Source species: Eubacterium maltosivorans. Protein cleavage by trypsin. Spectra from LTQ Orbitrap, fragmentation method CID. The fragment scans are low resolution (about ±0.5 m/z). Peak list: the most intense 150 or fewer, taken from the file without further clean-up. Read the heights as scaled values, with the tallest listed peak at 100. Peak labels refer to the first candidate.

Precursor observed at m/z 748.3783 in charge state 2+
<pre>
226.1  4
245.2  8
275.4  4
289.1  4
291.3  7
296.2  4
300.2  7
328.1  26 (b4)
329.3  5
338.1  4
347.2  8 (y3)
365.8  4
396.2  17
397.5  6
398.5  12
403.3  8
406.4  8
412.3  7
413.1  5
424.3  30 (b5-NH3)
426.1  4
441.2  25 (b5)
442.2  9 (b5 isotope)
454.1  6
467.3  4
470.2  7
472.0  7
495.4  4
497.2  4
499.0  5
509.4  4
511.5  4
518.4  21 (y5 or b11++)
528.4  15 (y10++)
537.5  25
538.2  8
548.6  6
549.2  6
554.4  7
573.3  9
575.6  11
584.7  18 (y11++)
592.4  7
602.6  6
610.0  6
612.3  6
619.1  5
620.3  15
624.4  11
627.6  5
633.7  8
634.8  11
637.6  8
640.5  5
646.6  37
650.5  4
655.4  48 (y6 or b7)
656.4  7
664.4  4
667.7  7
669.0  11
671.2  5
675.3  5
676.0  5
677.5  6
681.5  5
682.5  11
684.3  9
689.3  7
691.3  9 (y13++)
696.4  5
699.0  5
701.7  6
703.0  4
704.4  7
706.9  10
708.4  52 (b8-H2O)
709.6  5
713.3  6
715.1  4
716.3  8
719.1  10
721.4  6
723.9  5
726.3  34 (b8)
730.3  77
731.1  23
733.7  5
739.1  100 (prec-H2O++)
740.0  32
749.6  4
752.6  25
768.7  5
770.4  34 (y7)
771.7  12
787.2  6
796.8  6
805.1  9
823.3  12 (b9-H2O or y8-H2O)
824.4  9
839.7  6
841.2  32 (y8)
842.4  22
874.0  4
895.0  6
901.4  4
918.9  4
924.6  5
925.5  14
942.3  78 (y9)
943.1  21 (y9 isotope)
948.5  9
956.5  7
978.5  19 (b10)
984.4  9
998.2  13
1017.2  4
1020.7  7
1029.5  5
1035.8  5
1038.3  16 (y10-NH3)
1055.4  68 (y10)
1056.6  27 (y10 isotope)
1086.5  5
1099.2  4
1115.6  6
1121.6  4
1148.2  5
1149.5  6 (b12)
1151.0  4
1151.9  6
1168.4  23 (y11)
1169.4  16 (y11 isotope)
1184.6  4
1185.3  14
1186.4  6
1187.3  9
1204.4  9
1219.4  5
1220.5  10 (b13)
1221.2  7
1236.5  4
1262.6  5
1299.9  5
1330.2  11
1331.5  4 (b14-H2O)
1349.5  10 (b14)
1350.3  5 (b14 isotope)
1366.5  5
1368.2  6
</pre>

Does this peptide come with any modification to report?
Modifications to report: none.

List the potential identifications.
GGNVILTADHGNAEK, 99%

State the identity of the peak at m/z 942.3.
Identity of m/z 942.3: y9 - the last 9 residues (TADHGNAEK), charge 1+.